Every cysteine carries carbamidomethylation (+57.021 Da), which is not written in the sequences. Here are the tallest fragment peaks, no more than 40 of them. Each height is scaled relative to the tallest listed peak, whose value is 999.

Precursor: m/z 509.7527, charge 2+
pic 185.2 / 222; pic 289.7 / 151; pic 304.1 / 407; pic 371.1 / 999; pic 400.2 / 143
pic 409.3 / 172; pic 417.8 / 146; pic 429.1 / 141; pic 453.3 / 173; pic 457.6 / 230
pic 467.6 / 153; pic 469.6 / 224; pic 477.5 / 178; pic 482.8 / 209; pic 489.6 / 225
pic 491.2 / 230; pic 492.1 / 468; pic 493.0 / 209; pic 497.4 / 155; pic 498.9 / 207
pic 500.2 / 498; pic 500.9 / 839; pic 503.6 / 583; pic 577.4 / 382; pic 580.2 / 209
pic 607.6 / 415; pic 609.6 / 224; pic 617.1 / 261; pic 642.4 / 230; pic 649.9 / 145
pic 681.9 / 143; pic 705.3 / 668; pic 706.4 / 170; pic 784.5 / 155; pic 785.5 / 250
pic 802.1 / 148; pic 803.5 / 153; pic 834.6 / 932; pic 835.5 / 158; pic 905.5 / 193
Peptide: LAEQCLER
Estimated confidence: high, 98%
PTMs: only the fixed ones | Elemental formula: C41H71N13O15S | Matched intensity: 38%
Explained peaks: y6 at 834.6, precursor-H2O 2+ at 500.9, y5 at 705.3, y2 at 304.1, y4 at 577.4, b2 at 185.2, y7 at 905.5, y7 2+ at 453.3, y5 iso1 at 706.4, y6 iso1 at 835.5, y6 2+ at 417.8, y3-NH3 at 400.2

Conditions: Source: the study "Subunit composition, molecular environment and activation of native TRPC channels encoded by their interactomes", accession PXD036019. Species listed for the study: Mus musculus and Rattus norvegicus. The sample: material: brain plasma membrane-enriched fraction; genotype: wild type; extract: solubilised in ComplexioLyte CL-47. The sample was digested using trypsin. Fragment tolerance: 0.5 m/z.